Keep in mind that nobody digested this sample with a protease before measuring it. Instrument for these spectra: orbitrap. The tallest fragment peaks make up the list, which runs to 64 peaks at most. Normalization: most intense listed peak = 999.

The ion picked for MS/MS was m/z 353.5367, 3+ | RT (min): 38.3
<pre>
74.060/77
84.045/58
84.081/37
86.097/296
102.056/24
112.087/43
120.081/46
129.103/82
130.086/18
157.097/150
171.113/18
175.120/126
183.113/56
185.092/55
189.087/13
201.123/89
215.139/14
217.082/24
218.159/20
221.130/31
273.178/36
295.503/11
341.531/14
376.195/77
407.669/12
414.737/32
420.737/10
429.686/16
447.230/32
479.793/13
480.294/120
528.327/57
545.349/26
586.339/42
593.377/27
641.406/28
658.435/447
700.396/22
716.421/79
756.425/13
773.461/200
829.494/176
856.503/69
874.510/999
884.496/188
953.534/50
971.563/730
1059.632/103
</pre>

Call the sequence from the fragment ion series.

Neutral mass 1057.588 Da (precursor m/z 353.5367, 3+).

y ions read from the C-terminal end; the starting point is water plus a proton (19.018):
y1 175.120: +156.102 = R
y(n) 545.349: +370.229 = residues not identified by this step
y(n) 658.435: +113.086 = L/I
y(n) 773.461: +115.026 = D
y(n) 874.510: +101.049 = T
y(n) 971.563: +97.053 = P
Difference between MH+ and the last y ion: 87.03 = S

Reading, N- to C-terminus: SPTDL[370.229]R (unresolved stretches are given as masses). Leu and Ile weigh the same, so both are written L.

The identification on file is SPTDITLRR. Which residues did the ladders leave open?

370.229 Da is TLR, whose residues add up to 370.233.
The whole peptide comes to 1057.588 Da, against 1057.588 measured.

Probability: 99%
Interpreted peaks: immonium T (74.060), immonium L/I (86.097), immonium R-17 (112.087), a2 (157.097), y1 (175.120), b2 (185.092), int TD-28 (189.087), int IT (215.139), int TD (217.082), y4(2+) (273.178), y4-17 (528.327), y4 (545.349), y5-17 (641.406), y5 (658.435), y6 (773.461), y7-18 (856.503), y7 (874.510), y8 (971.563)